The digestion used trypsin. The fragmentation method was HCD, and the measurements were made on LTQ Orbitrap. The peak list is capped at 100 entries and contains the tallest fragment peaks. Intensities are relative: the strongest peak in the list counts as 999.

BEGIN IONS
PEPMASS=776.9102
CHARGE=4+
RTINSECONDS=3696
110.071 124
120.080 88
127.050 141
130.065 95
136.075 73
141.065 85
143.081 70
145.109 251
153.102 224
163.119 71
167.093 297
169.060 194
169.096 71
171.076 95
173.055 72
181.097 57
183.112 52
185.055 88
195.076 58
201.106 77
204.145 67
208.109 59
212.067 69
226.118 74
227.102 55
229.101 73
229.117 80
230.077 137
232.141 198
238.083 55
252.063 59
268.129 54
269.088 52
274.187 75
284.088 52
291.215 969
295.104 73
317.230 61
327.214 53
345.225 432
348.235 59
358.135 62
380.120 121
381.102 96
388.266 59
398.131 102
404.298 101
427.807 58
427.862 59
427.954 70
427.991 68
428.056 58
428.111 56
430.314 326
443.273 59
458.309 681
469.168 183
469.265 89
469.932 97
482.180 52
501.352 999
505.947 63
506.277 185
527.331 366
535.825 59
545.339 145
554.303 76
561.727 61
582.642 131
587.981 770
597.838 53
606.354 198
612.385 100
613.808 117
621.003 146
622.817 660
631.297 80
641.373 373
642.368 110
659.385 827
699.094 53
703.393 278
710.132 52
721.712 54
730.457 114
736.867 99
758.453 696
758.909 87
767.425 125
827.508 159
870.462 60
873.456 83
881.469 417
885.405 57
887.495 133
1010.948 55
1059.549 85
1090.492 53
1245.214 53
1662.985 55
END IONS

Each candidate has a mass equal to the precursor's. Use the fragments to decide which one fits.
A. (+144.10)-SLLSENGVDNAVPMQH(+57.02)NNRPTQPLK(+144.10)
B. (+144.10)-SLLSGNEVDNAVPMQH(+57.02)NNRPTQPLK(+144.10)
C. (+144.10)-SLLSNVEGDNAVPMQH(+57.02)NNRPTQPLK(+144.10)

C, peptide (+144.10)-SLLSNVEGDNAVPMQH(+57.02)NNRPTQPLK(+144.10). How many b and y ions does each candidate match? 17 for A, 17 for B and 20 for C.

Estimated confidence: 90%
Peak annotations: 110.071 immonium H, 145.109 intact tag, 173.055 internal GD, 201.106 internal PM-CO, 204.145 a1, 226.118 internal QP, 229.101 internal PM, 229.117 internal VE, 230.077 internal DN, 232.141 b1, 274.187 y1-NH3, 291.215 y1, 317.230 a2, 327.214 b2-H2O, 345.225 b2, 358.135 internal GDNA, 404.298 y2, 430.314 a3, 458.309 b3, 469.265 y10^3+, 501.352 y3, 527.331 b4-H2O, 545.339 b4, 587.981 y13^3+, 597.838 y9-NH3^2+, 606.354 y9^2+, 612.385 y4-NH3, 621.003 y14^3+, 641.373 b5-H2O, 659.385 b5, 703.393 y10^2+, 730.457 y5, 758.453 b6, 758.909 y11-NH3^2+, 767.425 y11^2+, 827.508 y6, 870.462 b7-NH3, 881.469 y13^2+, 887.495 b7, 1059.549 b9